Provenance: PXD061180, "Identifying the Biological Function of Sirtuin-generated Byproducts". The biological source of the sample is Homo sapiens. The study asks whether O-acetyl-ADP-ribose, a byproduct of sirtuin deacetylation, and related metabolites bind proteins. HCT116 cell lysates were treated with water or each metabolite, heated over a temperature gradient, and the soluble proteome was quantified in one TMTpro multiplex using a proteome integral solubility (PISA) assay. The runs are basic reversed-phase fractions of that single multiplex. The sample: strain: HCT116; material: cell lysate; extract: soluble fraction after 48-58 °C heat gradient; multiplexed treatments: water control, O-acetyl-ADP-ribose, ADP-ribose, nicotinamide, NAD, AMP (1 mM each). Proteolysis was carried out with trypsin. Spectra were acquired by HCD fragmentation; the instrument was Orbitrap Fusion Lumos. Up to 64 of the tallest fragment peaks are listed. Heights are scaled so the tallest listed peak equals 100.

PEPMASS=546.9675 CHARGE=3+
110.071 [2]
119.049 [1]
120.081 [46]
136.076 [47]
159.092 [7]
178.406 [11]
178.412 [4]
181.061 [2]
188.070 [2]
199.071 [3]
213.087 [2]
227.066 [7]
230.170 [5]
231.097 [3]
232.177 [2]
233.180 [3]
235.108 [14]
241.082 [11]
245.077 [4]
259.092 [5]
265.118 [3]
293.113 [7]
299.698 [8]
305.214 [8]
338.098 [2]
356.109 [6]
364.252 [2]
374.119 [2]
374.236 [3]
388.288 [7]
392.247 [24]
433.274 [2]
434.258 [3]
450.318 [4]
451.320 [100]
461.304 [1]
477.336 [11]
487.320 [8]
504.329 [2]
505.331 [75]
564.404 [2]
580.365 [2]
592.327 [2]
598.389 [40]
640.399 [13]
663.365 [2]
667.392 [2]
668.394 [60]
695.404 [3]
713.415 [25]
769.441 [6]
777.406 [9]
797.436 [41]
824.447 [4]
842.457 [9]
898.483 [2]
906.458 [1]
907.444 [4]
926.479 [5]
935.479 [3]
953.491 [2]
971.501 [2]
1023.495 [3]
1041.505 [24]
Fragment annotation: imm. F at 120.081 | imm. Y at 136.076 | int ED-H2O at 227.066 | int EE-CO at 231.097 | int EE-H2O at 241.082 | int ED at 245.077 | int EE at 259.092 | y2++ at 299.698 | whole tag at 305.214 | int EED-H2O at 356.109 | int EED at 374.119 | y1 at 451.320 | y2 at 598.389 | a3 at 640.399 | b3 at 668.394 | y3-H2O at 695.404 | y3 at 713.415 | a4 at 769.441 | b4 at 797.436 | y4-H2O at 824.447 | y4 at 842.457 | a5 at 898.483 | b5 at 926.479 | y5-H2O at 953.491 | y5 at 971.501 | b6-H2O at 1023.495 | b6 at 1041.505
Rank 1: (+304.21)-YISEEDFK(+304.21) (high, 98%)
Formula: C63[13C]14H117N11[15N]4O23; Precursor mass error: +0.5 ppm; Matched intensity: 67%; Backbone bonds with an ion: 5 of 7; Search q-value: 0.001; Species: Homo sapiens; Measured neutral mass: 1637.881 Da; Order not shown by the fragments: Y1-S3